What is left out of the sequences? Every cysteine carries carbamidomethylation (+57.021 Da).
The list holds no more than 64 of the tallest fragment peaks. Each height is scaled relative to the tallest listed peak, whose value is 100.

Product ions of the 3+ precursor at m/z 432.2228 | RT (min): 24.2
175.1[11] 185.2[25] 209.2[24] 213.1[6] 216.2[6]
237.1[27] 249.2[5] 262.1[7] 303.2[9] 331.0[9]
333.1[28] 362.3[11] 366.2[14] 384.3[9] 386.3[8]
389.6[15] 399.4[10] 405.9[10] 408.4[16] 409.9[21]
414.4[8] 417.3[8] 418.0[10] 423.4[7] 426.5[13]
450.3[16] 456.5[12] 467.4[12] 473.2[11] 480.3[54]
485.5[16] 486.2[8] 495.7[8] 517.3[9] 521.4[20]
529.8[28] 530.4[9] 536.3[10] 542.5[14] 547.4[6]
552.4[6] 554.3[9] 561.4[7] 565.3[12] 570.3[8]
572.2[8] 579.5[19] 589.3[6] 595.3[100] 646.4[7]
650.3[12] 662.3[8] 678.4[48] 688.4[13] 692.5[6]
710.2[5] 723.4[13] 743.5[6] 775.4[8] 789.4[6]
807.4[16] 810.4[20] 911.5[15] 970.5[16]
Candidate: HVFTSKDFASR
Chance of being right: 99%
Modifications: none | Explained intensity: 51% | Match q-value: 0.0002
Fragment assignments: y1 175.1; y2 262.1; y3 333.1; y4 480.3; y5 595.3; y6 723.4; y6^2 362.3; y7 810.4; y7^2 405.9; y8 911.5; y8^2 456.5; y9^2 529.8; y10^2 579.5; b2 237.1; b3 384.3; b5 572.2; b7^2 408.4; b9^2 517.3; y10-H2O^2 570.3; b3-H2O 366.2; b5-H2O 554.3; b7-H2O^2 399.4; a2 209.2; precursor-H2O^3 426.5

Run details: Sample conditions: run type: fraction series; organism: Candidatus Nanohaloarchaeum antarcticus with Halorubrum lacusprofundi (enrichment co-culture); material: cells (whole cell protein extract); extract: SDS-PAGE gel slice, in-gel trypsin digest; fraction: gel slice 95-175 kDa. Enzymatic digestion was performed using trypsin. Tandem mass spectra were obtained on Orbitrap Fusion Lumos. The fragment scans are low resolution (about ±0.5 m/z).